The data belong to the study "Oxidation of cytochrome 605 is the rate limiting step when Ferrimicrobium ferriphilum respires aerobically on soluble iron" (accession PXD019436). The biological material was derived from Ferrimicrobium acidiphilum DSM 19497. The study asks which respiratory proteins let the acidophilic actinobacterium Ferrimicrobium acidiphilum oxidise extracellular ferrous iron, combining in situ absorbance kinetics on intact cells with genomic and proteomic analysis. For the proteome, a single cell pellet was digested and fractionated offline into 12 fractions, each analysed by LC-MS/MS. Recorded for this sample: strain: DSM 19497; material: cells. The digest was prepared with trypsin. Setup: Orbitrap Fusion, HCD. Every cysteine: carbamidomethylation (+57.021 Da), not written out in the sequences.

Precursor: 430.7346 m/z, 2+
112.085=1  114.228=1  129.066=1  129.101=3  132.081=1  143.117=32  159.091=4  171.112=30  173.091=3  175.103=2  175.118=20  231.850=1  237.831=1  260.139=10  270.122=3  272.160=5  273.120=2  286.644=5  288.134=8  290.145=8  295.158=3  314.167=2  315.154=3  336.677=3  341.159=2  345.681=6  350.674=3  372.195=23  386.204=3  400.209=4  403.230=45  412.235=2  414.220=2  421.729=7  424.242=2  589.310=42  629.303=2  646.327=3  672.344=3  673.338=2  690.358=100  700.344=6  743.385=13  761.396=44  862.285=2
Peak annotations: 175.118 (y1), 290.145 (y2), 403.230 (y3), 589.310 (y4), 295.158 (y4(2+)), 690.358 (y5), 345.681 (y5(2+)), 761.396 (y6), 171.112 (b2), 272.160 (b3), 273.120 (y2-17), 386.204 (y3-17), 286.644 (y4-17(2+)), 672.344 (y5-18), 673.338 (y5-17), 336.677 (y5-18(2+)), 743.385 (y6-18), 372.195 (y6-18(2+)), 143.117 (a2), 421.729 (p-18(2+)), 173.091 (int AT), 260.139 (int TW-28), 270.122 (int TW-18), 288.134 (int TW), 112.085 (imm. R-17), 159.091 (imm. W)
Best hit: VATWLDR
How sure: confident
Next best: none
Modified residues: none | Precursor error: -0.6 ppm | Bonds covered: 6 of 6 | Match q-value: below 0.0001 | Organism: Ferrimicrobium acidiphilum | Order taken from the database: none